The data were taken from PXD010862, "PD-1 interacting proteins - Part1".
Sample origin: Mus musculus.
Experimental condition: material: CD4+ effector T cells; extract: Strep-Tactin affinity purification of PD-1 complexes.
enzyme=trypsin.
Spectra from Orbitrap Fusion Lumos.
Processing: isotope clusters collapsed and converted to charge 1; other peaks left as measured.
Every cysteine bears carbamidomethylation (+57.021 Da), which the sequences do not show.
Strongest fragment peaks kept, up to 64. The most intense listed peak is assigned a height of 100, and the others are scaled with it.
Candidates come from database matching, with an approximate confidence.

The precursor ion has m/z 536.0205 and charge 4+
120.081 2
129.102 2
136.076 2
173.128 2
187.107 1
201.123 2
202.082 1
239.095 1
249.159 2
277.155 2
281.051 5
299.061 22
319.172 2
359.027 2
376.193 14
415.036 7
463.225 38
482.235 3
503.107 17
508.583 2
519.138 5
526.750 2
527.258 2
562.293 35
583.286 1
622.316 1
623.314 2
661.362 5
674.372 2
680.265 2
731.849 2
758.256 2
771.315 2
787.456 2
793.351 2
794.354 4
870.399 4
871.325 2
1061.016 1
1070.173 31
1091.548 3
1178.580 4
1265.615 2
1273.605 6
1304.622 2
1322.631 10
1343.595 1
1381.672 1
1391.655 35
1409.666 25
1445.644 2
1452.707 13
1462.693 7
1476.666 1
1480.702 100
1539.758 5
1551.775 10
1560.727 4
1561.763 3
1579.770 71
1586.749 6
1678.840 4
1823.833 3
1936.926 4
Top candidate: GR[Dimethyl]GGGGGGFRGFSSGSAVVSGGSR [0.25] or GRGGGGGGFR[Dimethyl]GFSSGSAVVSGGSR [0.10]
Precursor neutral mass: 2140.053 Da
Peak annotations (first sequence):
Imm-F	120.08
int(VS)	187.11
int(SGG)	202.08
y3	319.17
y4	376.19
y5	463.23
b18 3+	527.26
y6	562.29
y7	661.36
b17-H2O 2+	731.85
b12	1091.55
b13	1178.58
b14	1265.62
b15-H2O	1304.62
b15	1322.63
a16	1381.67
b16-H2O	1391.66
b16	1409.67
a17	1452.71
b17-H2O	1462.69
b17	1480.70
y16-H2O	1539.76
a18	1551.78
b18-H2O	1561.76
b18	1579.77
b19	1678.84